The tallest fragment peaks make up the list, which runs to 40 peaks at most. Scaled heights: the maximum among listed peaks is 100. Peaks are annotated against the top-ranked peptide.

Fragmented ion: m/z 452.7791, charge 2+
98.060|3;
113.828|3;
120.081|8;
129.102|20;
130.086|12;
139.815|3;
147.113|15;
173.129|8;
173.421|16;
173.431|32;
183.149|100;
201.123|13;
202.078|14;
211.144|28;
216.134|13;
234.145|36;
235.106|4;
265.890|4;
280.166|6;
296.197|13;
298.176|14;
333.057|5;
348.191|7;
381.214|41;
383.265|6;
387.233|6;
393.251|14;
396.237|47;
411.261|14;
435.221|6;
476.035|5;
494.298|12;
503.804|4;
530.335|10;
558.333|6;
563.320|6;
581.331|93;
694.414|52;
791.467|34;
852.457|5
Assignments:
147.113: y1
234.145: y2
381.214: y3
494.298: y4
581.331: y5
694.414: y6
791.467: y7
396.237: y7++
211.144: b2
411.261: b4
129.102: y1-H2O
130.086: y1-NH3
216.134: y2-H2O
563.320: y5-H2O
387.233: y7-H2O++
393.251: b4-H2O
183.149: a2
383.265: a4
173.129: IS-CO internal
201.123: IS internal
235.106: FS internal
280.166: PIS-H2O internal
298.176: PIS internal
348.191: SLF internal
435.221: SLFS internal
558.333: PISLF internal
120.081: immonium F
Call: LPISLFSK (99%)
Formula: C44H73N9O11
Monoisotopic mass: 903.5430 Da
Matched intensity: 84%
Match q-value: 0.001
Precursor neutral mass: 903.544 Da
Stretches of unproven order: none

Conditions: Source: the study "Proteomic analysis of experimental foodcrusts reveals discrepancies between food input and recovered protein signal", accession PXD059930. Digestion of the proteins employed trypsin. MS instrument: Orbitrap Fusion | fragmentation: HCD.